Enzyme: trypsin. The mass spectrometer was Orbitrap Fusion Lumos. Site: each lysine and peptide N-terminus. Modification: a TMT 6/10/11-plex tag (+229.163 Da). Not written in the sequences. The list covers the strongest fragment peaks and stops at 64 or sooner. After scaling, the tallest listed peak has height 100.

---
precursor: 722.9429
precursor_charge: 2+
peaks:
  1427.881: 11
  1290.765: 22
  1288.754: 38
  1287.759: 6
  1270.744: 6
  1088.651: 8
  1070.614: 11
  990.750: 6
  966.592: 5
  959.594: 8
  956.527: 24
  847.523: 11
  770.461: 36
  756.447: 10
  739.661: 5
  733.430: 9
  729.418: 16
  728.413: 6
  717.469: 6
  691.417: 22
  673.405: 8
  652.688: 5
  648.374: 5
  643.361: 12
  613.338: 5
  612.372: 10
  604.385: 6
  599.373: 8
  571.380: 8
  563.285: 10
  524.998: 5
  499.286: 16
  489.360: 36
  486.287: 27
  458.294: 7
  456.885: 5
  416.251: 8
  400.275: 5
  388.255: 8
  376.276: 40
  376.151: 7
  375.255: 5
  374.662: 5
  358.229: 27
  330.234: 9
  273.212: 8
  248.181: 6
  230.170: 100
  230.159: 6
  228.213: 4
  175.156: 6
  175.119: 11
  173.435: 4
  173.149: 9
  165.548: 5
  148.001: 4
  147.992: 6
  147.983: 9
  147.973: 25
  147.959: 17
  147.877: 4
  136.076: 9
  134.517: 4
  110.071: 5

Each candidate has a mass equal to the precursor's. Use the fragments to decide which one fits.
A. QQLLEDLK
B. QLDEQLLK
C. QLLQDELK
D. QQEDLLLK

Final answer: A, QQLLEDLK. Count the b and y ions that match: 9 for A, 4 for B, 5 for C and 6 for D.

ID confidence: 99%
Matched peaks:
- intact tag, 230.170
- a1, 330.234
- b1, 358.229
- y1, 376.276
- a2, 458.294
- b2, 486.287
- y2, 489.360
- a3, 571.380
- b3, 599.373
- y3, 604.385
- y4, 733.430
- b6, 956.527
- y6, 959.594